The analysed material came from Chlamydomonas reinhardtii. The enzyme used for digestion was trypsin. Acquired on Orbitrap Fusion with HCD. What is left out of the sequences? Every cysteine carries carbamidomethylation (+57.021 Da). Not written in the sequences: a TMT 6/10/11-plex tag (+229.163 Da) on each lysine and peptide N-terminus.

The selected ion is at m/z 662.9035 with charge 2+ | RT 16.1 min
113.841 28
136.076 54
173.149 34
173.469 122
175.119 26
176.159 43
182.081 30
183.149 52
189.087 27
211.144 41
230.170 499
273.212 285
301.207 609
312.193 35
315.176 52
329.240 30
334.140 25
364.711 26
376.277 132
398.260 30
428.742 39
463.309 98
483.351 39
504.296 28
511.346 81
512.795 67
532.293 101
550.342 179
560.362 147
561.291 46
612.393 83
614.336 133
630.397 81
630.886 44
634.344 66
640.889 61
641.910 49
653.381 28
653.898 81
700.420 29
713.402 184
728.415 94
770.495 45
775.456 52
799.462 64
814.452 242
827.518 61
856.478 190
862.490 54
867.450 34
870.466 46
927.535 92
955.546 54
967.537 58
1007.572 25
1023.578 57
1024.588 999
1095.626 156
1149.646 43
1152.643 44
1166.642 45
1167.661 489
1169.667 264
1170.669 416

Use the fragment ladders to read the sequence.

The 2+ precursor at m/z 662.9035 corresponds to a neutral mass of 1323.792 Da.

y ladder, read from the C-terminal end, beginning with water plus a proton (19.018):
y1 376.277: +357.259 = K(+229.16)
y2 463.309: +87.032 = S
y3 550.342: +87.033 = S
y4 713.402: +163.060 = Y
y5 814.452: +101.050 = T
y6 927.535: +113.083 = L/I
y7 1024.588: +97.053 = P
Intact peptide (MH+) less the final y ion: 300.21 = A with the terminal +229.16

b fragments, read from the N-terminus, starting with one proton (1.007):
b1 301.207: +300.200 = A with the terminal +229.16
b2 398.260: +97.053 = P
b3 511.346: +113.086 = L/I
b4 612.393: +101.047 = T
b5 775.456: +163.063 = Y
b6 862.490: +87.034 = S
Beyond the last b ion, up to the whole peptide (MH+, less water): 444.30 = a gap that could be K(+229.16) + S

APLTYSSK, calculated mass 1323.780 Da, is the peptide that was matched. Telling L from I takes more than these masses.

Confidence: 90%
Ions assigned:
136.076: imm. Y
183.149: PL-CO internal
211.144: PL internal
230.170: tag ion
273.212: a1+
301.207: b1+
312.193: PLT internal
376.277: y1+
398.260: b2+
463.309: y2+
483.351: a3+
511.346: b3+
512.795: y7++
550.342: y3+
612.393: b4+
653.898: prec-H2O++
713.402: y4+
775.456: b5+
814.452: y5+
862.490: b6+
927.535: y6+
1007.572: y7-NH3+
1024.588: y7+